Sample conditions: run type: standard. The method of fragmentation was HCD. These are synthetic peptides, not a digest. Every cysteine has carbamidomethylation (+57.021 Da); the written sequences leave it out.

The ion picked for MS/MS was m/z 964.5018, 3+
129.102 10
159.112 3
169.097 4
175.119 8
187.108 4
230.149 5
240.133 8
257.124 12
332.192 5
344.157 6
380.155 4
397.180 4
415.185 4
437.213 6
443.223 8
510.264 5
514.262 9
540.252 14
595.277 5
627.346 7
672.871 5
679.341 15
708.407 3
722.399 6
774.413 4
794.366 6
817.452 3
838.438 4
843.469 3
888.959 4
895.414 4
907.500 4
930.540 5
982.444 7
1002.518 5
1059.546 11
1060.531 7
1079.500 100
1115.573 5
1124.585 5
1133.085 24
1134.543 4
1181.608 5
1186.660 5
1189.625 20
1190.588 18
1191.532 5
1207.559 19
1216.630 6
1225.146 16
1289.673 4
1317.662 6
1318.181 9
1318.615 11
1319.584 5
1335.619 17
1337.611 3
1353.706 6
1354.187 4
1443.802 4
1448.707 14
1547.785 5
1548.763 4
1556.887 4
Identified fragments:
y1	175.119
y3	437.213
y5	679.341
y6	794.366
y7	895.414
y8	982.444
y9	1079.500
y9++	540.252
y10	1207.559
y11	1335.619
y12	1448.707
y13	1547.785
y14++	838.438
y15++	888.959
y18++	1059.546
y19++	1133.085
y20++	1189.625
y21++	1225.146
y23++	1317.662
b2	187.108
b5	443.223
b6	514.262
b7	627.346
b8	774.413
b10	1002.518
b11	1115.573
b12	1216.630
b13++	672.871
b14	1443.802
b14++	722.399
b15	1556.887
y10-H2O++	595.277
y19-NH3++	1124.585
b2-H2O	169.097
b3-H2O	240.133
a2	159.112
a3	230.149
internal-QQ	257.124
internal-SAGQ	344.157
Assignment: VSAGQALFNNLTKVLQQPSTDLEFDR
Match probability: 99%
Mods: none
Calculated mass: 2890.4825 Da
Error: +0.4 ppm
Observed mass: 2890.484 Da
Residues whose order the peaks leave open: V1-S2, G4-Q5, L22-E23, F24-D25